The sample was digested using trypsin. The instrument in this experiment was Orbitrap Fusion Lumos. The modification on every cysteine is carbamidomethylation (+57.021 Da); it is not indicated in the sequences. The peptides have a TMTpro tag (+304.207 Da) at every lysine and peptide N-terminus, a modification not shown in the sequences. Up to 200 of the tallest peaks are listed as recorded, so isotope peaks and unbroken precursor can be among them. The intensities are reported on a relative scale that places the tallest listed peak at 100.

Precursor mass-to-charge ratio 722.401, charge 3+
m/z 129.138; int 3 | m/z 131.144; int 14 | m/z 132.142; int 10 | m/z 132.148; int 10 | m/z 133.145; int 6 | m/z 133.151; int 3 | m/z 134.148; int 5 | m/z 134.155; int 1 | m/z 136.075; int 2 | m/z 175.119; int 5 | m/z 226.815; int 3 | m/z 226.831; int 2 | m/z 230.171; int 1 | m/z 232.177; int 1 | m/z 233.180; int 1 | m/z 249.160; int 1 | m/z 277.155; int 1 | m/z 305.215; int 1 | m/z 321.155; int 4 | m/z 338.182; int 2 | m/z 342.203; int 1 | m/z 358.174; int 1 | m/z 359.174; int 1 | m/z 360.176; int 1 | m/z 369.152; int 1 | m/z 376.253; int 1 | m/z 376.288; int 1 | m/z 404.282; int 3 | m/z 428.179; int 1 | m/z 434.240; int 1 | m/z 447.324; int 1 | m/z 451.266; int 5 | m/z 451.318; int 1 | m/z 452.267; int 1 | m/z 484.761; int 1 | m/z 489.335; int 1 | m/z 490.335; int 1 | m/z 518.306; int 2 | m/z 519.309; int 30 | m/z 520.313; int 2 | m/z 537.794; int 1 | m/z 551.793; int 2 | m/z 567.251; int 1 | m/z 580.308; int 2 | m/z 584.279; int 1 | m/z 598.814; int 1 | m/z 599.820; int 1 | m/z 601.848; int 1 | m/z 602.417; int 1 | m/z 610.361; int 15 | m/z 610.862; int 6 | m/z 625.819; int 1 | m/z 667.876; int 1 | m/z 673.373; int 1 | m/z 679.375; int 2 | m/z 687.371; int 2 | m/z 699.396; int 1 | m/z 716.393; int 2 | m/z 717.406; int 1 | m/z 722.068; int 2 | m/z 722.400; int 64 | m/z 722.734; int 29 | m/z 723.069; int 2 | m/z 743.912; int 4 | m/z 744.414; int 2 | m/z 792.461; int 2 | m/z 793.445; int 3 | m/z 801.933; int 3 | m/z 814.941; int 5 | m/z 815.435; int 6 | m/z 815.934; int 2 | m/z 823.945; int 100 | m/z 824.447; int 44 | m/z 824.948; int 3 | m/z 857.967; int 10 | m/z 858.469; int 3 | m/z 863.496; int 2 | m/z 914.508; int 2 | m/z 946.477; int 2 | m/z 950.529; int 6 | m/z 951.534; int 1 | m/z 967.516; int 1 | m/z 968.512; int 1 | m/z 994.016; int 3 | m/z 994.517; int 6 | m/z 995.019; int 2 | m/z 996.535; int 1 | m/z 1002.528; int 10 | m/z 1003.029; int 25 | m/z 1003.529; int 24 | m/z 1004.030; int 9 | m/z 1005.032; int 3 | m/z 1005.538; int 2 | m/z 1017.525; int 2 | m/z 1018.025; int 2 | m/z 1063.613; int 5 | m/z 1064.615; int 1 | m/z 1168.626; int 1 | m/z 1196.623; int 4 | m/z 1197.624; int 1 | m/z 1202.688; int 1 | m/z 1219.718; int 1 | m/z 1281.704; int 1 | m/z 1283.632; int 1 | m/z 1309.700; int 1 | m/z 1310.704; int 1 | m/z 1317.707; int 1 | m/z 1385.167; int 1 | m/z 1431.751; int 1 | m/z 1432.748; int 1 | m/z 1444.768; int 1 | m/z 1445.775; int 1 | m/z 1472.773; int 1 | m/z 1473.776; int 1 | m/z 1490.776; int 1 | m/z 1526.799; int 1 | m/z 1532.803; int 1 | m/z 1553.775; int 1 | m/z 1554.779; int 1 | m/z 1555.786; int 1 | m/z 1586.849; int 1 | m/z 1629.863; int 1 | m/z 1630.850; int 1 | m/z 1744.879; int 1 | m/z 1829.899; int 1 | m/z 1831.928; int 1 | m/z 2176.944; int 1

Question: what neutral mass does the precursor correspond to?
(m/z − 1.00728) × 3 = 2164.181 Da.

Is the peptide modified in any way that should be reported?
No.

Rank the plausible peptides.
1) VDPTNDRLSALVEIYR	99%

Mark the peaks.
175.119: y1
338.182: y2
451.266: y3
580.308: y4
679.375: y5
792.461: y6
863.496: y7
950.529: y8
1063.613: y9
1219.718: y10
610.361: y10^2
667.876: y11^2
823.945: y14^2
404.282: b1
519.309: b2
717.406: b4
946.477: b6
551.793: b7^2
687.371: b10^2
743.912: b11^2
793.445: b12^2
857.967: b13^2
914.508: b14^2
321.155: y2-17
434.240: y3-17
1202.688: y10-17
601.848: y10-17^2
1317.707: y11-17
1431.751: y12-17
1532.803: y13-17
1629.863: y14-17
814.941: y14-18^2
815.435: y14-17^2
1744.879: y15-17
699.396: b4-18
376.288: a1
716.393: prec-18^3
722.400: prec^3
249.160: internal IY-28
277.155: internal IY
342.203: internal LVE
428.179: internal DPTN
584.279: internal PTNDR
136.075: Y immonium
305.215: whole tag
129.138: reporter
131.144: reporter
132.142: reporter
132.148: reporter
133.145: reporter
133.151: reporter
134.148: reporter
134.155: reporter
452.267: y3 isotope
520.313: b2 isotope
610.862: y10^2 isotope
722.734: prec^3 isotope
723.069: prec^3 2nd isotope
744.414: b11^2 isotope
815.934: y14-17^2 isotope
824.447: y14^2 isotope
824.948: y14^2 2nd isotope
858.469: b13^2 isotope
951.534: y8 isotope
1064.615: y9 isotope
1432.748: y12-17 isotope